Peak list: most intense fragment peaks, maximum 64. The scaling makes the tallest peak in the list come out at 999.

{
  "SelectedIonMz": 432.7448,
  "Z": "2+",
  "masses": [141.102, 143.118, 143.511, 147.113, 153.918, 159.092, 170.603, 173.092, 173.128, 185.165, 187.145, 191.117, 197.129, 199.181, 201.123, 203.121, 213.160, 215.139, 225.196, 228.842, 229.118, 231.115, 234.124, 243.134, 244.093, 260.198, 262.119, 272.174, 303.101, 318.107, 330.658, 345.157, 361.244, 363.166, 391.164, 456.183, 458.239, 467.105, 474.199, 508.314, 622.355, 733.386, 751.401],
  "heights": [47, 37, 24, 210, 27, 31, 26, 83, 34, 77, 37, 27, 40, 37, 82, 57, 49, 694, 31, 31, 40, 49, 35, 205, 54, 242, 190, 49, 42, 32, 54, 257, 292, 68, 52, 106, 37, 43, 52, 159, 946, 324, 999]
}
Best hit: LENFTLK - 99%
Elemental formula: C40H65N9O12; Theoretical neutral mass: 863.4753 Da; Matched intensity: 79%; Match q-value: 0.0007; Order not shown by the fragments: none
Annotation: 147.113 = y1; 215.139 = a2; 234.124 = int(NF-CO); 243.134 = b2; 244.093 = int(EN); 260.198 = y2; 262.119 = int(NF); 345.157 = int(NFT-H2O); 361.244 = y3; 363.166 = int(NFT); 391.164 = int(ENF); 508.314 = y4; 622.355 = y5; 733.386 = y6-H2O; 751.401 = y6

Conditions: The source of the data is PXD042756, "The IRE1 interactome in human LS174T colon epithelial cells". Organism(s): Homo sapiens. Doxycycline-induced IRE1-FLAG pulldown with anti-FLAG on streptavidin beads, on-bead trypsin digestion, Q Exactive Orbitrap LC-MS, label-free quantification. Protease: trypsin. Spectrometer: Q Exactive. Fragment m/z values are singly charged equivalents where a charge could be assigned, and as recorded otherwise.